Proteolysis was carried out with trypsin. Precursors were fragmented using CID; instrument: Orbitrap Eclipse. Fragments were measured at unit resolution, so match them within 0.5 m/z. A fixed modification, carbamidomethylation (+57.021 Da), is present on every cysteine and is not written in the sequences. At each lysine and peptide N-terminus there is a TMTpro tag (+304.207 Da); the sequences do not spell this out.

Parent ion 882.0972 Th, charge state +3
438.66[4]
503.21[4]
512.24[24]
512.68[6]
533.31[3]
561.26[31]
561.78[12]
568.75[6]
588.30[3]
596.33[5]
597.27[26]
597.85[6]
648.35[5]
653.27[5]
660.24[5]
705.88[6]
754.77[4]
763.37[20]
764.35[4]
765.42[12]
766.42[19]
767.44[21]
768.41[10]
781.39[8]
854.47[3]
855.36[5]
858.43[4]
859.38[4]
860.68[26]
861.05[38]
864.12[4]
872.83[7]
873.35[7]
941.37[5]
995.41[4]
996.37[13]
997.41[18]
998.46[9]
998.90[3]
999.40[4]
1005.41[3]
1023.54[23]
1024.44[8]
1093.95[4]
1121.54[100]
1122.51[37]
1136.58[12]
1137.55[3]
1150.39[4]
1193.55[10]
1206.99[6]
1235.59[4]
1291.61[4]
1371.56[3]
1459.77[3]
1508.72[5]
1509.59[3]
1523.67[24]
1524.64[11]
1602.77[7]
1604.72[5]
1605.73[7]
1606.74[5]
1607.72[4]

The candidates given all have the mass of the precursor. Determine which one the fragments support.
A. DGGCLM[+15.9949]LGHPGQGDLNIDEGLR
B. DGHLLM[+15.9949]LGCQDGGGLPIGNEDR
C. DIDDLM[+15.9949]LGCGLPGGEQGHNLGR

Answer: C
Matched b and y ions: 3 for A, 2 for B and 22 for C.

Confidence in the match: high
Matched peaks: {"596.33": "y5", "653.27": "y6", "781.39": "y7", "1024.44": "y10", "1121.54": "y11", "561.26": "y11++", "1291.61": "y13", "1508.72": "y15", "754.77": "y15++", "941.37": "y18++", "998.90": "y19++", "533.31": "b2", "648.35": "b3", "763.37": "b4", "1023.54": "b6", "512.24": "b6++", "1136.58": "b7", "1193.55": "b8", "597.27": "b8++", "1523.67": "b11", "996.37": "b16++", "1206.99": "b20++", "1235.59": "b21++", "1604.72": "y16-NH3", "858.43": "b5-H2O", "1005.41": "b6-H2O", "1602.77": "b12-H2O", "1122.51": "y11 13C", "1137.55": "b7 13C", "1509.59": "y15 13C", "1524.64": "b11 13C"}